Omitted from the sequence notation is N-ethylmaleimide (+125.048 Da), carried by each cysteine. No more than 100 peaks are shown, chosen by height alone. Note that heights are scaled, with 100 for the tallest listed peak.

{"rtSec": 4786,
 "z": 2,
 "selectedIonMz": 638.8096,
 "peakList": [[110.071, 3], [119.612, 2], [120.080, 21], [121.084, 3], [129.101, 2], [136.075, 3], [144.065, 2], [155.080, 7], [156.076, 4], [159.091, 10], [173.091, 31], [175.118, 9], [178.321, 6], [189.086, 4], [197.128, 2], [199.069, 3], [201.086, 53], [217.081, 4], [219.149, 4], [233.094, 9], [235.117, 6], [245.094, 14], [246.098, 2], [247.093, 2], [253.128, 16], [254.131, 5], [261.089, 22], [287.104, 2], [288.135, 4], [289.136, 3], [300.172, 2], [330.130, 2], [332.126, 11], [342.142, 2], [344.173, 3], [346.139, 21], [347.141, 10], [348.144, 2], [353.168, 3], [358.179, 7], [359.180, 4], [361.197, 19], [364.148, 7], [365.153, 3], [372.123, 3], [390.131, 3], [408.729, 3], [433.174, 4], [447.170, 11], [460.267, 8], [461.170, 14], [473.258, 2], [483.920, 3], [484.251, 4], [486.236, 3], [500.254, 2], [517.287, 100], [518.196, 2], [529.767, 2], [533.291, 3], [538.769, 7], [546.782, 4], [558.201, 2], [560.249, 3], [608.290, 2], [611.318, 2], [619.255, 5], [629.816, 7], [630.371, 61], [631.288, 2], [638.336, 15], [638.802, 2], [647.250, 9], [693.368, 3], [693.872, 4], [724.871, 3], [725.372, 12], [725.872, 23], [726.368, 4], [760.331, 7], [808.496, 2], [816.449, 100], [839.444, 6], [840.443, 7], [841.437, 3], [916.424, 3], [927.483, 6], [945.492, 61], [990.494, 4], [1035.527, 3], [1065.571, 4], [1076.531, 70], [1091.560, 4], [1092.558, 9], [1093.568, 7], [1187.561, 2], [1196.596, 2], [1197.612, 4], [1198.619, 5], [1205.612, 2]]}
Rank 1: AEMEWLGVWR (99%)
PTMs: none | Formula: C59H85N15O15S | Calculated monoisotopic mass: 1275.6070 Da | Precursor error: -1.9 ppm | Intensity explained: 65% | Cleavages seen: 8 of 9 | Protein: Proteophosphoglycan 5 (FGENESH: predicted gene_15.211, A0A0K3CN60) | Residues: 213-222 | Organism: Rhodotorula toruloides | Neutral mass: 1275.605 Da
Labelled peaks:
ion	m/z
immonium W	159.091
a2	173.091
y1	175.118
b2	201.086
int. EM-CO	233.094
int. EM	261.089
int. WL	300.172
b3	332.126
y2-NH3	344.173
y2	361.197
int. EME-H2O	372.123
int. EME	390.131
y6++	408.729
a4	433.174
int. MEW	447.170
y3	460.267
b4	461.170
int. EWLG	486.236
y4-NH3	500.254
y4	517.287
y8-H2O++	529.767
y8++	538.769
int. MEWL	560.249
a5	619.255
y5	630.371
b5	647.250
b6	760.331
y6	816.449
b8	916.424
y7-H2O	927.483
y7	945.492
y8	1076.531
y9-H2O	1187.561

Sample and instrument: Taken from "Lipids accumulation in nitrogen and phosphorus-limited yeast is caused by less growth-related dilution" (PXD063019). Organisms in this study: Yarrowia lipolytica and Rhodotorula toruloides. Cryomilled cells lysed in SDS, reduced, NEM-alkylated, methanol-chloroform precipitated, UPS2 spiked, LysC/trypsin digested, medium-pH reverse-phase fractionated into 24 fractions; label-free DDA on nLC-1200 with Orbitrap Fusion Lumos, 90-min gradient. Conditions of this sample: strain: IFO0880; material: cells; method: label-free data-dependent acquisition, Orbitrap Fusion Lumos. Digestion of the proteins employed trypsin. For these spectra the fragmentation method was HCD.